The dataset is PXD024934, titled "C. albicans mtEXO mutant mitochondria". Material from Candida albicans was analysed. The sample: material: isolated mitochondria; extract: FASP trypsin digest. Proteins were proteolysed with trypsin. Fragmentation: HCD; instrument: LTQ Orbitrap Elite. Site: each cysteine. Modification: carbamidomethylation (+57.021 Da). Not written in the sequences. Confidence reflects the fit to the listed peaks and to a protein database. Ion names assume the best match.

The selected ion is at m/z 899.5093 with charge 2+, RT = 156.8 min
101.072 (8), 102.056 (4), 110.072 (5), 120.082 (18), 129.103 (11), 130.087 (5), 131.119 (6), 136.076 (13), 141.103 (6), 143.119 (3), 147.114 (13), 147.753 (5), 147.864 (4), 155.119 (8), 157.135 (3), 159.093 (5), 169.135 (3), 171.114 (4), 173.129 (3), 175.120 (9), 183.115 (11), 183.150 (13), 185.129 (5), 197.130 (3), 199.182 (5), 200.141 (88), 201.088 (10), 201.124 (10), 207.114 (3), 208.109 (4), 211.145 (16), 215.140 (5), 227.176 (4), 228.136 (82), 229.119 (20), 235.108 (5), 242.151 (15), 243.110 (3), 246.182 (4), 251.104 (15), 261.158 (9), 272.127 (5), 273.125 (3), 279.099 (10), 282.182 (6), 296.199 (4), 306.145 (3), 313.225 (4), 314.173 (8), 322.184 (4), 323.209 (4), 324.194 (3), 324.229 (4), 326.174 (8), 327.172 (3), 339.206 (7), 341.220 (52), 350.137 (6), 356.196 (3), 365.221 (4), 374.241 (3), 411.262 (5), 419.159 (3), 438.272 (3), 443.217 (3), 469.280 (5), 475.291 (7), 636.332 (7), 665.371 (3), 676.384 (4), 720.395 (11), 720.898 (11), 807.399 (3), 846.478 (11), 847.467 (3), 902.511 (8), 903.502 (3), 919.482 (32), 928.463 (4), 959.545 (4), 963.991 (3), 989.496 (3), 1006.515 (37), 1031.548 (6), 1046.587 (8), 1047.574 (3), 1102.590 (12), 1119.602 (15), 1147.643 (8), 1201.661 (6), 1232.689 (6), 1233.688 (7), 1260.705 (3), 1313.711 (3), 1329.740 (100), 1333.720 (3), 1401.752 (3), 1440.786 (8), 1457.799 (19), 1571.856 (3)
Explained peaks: 175.120 (y1), 636.332 (y4), 919.482 (y7), 1006.515 (y8), 1119.602 (y9), 1232.689 (y10), 1329.740 (y11), 665.371 (y11 2+), 1457.799 (y12), 228.136 (b2), 341.220 (b3), 469.280 (b4), 989.496 (y8-NH3), 1440.786 (y12-NH3), 720.395 (y12-H2O 2+), 323.209 (b3-H2O), 324.194 (b3-NH3), 1046.587 (b10-NH3), 200.141 (a2), 313.225 (a3), 173.129 (internal LS-CO), 183.115 (internal LS-H2O), 183.150 (internal PL-CO), 199.182 (internal LI-CO), 201.124 (internal LS), 211.145 (internal PL), 227.176 (internal LI), 242.151 (internal IQ), 272.127 (internal SPS), 324.229 (internal PLL), 339.206 (internal IQP), 411.262 (internal PLLS), 101.072 (imm. Q), 120.082 (imm. F), 159.093 (imm. W), 720.898 (y12-H2O 2+ 13C), 1233.688 (y10 13C)
Candidate: NLIQPLLSPSVWQFR (prob. 99%)
PTMs: none
Chemical formula: C85H132N22O21
Calculated mass: 1796.9937 Da
Precursor mass error: +5.7 ppm
Cleavages seen: 9 of 14
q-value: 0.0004
Protein match: Importin-alpha export receptor (CAALFM_C107690CA, A0A1D8PE78)
Taxon: Candida albicans
Precursor neutral mass: 1797.004 Da